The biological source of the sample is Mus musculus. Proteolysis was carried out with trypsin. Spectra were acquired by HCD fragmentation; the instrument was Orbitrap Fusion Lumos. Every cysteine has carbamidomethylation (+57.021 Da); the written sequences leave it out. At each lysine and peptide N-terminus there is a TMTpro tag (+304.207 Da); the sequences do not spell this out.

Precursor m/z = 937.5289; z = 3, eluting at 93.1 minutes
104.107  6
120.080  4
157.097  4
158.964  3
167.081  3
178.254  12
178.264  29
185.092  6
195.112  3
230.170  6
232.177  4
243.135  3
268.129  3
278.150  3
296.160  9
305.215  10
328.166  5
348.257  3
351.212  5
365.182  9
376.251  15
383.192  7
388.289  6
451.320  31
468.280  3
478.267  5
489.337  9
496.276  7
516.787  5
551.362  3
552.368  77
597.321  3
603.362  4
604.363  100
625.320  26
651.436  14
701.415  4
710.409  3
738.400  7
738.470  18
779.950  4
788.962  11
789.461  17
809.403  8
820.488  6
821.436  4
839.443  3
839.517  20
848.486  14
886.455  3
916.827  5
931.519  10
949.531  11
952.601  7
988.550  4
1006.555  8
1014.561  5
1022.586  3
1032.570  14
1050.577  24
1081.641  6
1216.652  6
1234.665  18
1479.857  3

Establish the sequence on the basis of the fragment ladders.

The uncharged mass of the precursor at m/z 937.5289 (3+) is 2809.565 Da.

Starting from water plus a proton (19.018), the y series reads from the C-terminus:
y1 451.320: +432.302 = K(+304.21)
y2 552.368: +101.048 = T
y3 651.436: +99.068 = V
y4 738.470: +87.034 = S
y5 839.517: +101.047 = T
y6 952.601: +113.084 = L/I
y7 1081.641: +129.040 = E
y? 1479.857: +398.216 = a gap, left open
From the final y ion to the whole peptide (MH+): 1330.72 = a gap, left open

b fragments, read from the N-terminus, starting with one proton (1.007):
b1 376.251: +375.244 = A with the terminal +304.21
b2 489.337: +113.086 = L/I
b3 604.363: +115.026 = D
b4 701.415: +97.052 = P
b5 848.486: +147.071 = F
b6 949.531: +101.045 = T
b7 1050.577: +101.046 = T
b9 1234.665: +184.088 = possibly P + S

b 1234.665 plus y 1479.857 differs from the neutral mass plus two protons by 97.06 = P

The steps fix ALDPFTT<gap 184.088>P<gap 398.216>ELTSVTK, where a mass stands for residues that they leave open. Each L may be isoleucine.

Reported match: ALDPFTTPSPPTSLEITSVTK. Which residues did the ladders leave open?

184.088: PS, 184.085 by calculation
398.216: PTSL, 398.217 by calculation
Calculated mass 2809.561 Da; observed 2809.565 Da.

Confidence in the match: very strong
Fragment annotation: imm. F at 120.080 | PS-CO internal at 157.097 | PS-H2O internal at 167.081 | PS internal at 185.092 | PP internal at 195.112 | LE internal at 243.135 | PPT-H2O internal at 278.150 | PPT internal at 296.160 | tag ion at 305.215 | a1 at 348.257 | b1 at 376.251 | TPSP internal at 383.192 | y1 at 451.320 | b2 at 489.337 | PPTSL internal at 496.276 | y2 at 552.368 | b3 at 604.363 | PPTSLE internal at 625.320 | y3 at 651.436 | b4 at 701.415 | y4 at 738.470 | y12-H2O²⁺ at 779.950 | y12²⁺ at 788.962 | y12²⁺ M+1 at 789.461 | a5 at 820.488 | y5 at 839.517 | b5 at 848.486 | y15²⁺ at 931.519 | b6 at 949.531 | y6 at 952.601 | a7 at 1022.586 | b7-H2O at 1032.570 | b7 at 1050.577 | y7 at 1081.641 | b9-H2O at 1216.652 | b9 at 1234.665 | y11 at 1479.857